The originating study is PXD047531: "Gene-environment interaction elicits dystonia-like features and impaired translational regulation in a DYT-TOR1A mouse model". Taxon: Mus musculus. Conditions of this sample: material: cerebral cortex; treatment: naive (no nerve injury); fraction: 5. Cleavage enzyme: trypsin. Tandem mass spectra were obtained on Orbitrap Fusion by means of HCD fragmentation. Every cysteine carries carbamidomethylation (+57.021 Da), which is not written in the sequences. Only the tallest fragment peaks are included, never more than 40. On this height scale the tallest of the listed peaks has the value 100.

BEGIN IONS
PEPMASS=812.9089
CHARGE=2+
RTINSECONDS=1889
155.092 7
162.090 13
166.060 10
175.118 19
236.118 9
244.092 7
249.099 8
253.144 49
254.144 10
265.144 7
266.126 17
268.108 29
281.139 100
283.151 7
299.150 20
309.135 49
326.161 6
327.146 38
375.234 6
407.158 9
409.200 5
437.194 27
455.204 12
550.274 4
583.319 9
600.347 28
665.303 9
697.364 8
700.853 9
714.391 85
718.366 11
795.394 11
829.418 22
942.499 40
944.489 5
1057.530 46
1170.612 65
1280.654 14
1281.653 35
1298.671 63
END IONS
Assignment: [Acetyl]-FHQLDIDNPQSIR 85%
PTMs: acetylation on the N-terminus | Chemical formula: C71H109N21O23 | Share of listed intensity explained: 69% | Bonds covered: 10 of 12 | From protein: Carbonyl reductase [NADPH] 1 (Cbr1, P48758) | Taxon: Mus musculus | Order taken from the database: P9-Q10, S11-I12
Assigned peaks: a1 162.090, y1 175.118, internal-HQ 266.126, a2 299.150, b2-18 309.135, b2 327.146, y3 375.234, b3-18 437.194, b3 455.204, b4-18 550.274, y5-17 583.319, y5 600.347, b5-18 665.303, y6-17 697.364, y6 714.391, y12^2 718.366, y7 829.418, y8 942.499, y9 1057.530, y10 1170.612, y11-18 1280.654, y11-17 1281.653, y11 1298.671